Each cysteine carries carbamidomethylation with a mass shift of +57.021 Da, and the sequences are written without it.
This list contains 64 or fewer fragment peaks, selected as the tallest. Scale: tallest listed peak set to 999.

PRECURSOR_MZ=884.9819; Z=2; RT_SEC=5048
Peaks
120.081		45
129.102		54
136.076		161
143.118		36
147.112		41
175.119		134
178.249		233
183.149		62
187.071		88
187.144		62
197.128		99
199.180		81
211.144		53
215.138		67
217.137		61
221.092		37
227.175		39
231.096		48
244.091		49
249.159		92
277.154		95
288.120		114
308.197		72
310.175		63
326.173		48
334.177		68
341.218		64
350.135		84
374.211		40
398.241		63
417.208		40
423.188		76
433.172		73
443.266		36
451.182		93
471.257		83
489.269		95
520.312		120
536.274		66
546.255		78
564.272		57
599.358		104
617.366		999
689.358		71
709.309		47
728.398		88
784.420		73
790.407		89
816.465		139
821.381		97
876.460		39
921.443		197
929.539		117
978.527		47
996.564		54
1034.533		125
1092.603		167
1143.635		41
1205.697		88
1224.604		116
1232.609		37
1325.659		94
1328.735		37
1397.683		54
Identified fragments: 129.102 -> y1-H2O+; 136.076 -> immonium Y; 147.112 -> y1+; 183.149 -> int(PL-CO); 187.071 -> int(EG); 187.144 -> a2+; 197.128 -> b2-H2O+; 211.144 -> int(PL); 215.138 -> b2+; 221.092 -> int(GY); 231.096 -> int(TE); 249.159 -> int(YI-CO); 277.154 -> int(YI); 288.120 -> int(TEG); 308.197 -> int(PPL); 310.175 -> y2+; 326.173 -> b3-H2O+; 334.177 -> int(GYI); 350.135 -> int(EGY); 451.182 -> int(TEGY); 471.257 -> int(PPLY); 520.312 -> y4+; 536.274 -> a5+; 546.255 -> b5-H2O+; 564.272 -> b5+; 617.366 -> y5+; 728.398 -> y6-NH3+; 816.465 -> y7+; 876.460 -> precursor-NH3++; 929.539 -> y8+; 1092.603 -> y9+; 1205.697 -> y10+; 1232.609 -> b11-NH3+
Putative IDs:
#1 ITEGYIYIAQPPLYK	confident, 99%
PTMs: none
Molecular formula: C86H129N17O23
Share of listed intensity explained: 60%
Bond coverage: 9 of 14
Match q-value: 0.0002
Precursor neutral mass: 1767.949 Da
Residues the ladder does not order: I1-T2, E3-Y5, A9-Q10, P12-L13

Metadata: Sample: Moorella thermoacetica ATCC 39073. Conditions of this sample: strain: ATCC 39073. Digestion of the proteins employed trypsin. Run on Orbitrap Fusion Lumos, fragmented with HCD.